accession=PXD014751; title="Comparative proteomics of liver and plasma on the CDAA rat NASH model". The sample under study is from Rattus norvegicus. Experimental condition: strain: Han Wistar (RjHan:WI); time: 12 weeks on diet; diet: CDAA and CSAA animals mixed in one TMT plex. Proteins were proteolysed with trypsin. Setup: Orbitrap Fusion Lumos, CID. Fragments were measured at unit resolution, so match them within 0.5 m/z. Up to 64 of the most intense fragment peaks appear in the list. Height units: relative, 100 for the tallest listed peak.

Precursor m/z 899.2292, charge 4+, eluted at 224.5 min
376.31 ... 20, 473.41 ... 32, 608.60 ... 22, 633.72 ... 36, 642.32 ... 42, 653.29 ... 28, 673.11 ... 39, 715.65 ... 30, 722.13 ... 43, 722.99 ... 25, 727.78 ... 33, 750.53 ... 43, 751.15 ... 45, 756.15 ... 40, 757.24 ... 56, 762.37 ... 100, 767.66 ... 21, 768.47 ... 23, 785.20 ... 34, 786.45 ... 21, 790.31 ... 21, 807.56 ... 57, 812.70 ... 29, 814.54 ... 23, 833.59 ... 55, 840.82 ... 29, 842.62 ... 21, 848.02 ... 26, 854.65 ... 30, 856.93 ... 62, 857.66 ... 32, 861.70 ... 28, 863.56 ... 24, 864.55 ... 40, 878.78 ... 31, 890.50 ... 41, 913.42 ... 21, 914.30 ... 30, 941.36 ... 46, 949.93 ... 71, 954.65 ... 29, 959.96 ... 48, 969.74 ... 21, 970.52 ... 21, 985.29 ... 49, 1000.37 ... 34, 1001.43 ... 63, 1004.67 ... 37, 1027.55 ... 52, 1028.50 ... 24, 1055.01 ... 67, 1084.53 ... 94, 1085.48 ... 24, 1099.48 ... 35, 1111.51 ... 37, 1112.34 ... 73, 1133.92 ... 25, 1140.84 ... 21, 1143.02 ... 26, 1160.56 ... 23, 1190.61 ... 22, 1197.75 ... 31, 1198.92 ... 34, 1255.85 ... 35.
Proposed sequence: (tmt)-GDITK(tmt)LEVDAIVNAANNSLLGGGGVDGC(cam)IHR
Estimated probability: 0.99
PTMs: a TMT 6/10/11-plex tag on the N-terminus, a TMT 6/10/11-plex tag on K5 and carbamidomethylation on C28
Elemental formula: C147[13C]8H259N43[15N]2O50S
Monoisotopic mass: 3592.9037 Da
Bonds covered: 15 of 30
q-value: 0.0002
From protein: ADP-ribose glycohydrolase MACROD1 (Macrod1, Q8K4G6)
Residues: 92-122
Species: Rattus norvegicus
Residues the ladder does not order: G1-E7, V8-D9, G24-V25, G27-R31
Marked peaks: y11 = 1084.53, b11 2+ = 807.56, y6 = 757.24, y10 = 1027.55, b15 2+ = 985.29, y19 2+ = 941.36, b10 2+ = 751.15, y5 = 642.32, b20 2+ = 1255.85, b17 2+ = 1099.48, y12 or b7-H2O = 1197.75, b13 2+ = 914.30, b9 2+ = 715.65, b18 2+ = 1143.02, b18-H2O 2+ = 1133.92, y10 iso1 = 1028.50, y11 iso1 = 1085.48, b7 2+ = 608.60, y9 = 970.52, y8 = 913.42, y23 2+ or b30 3+ = 1140.84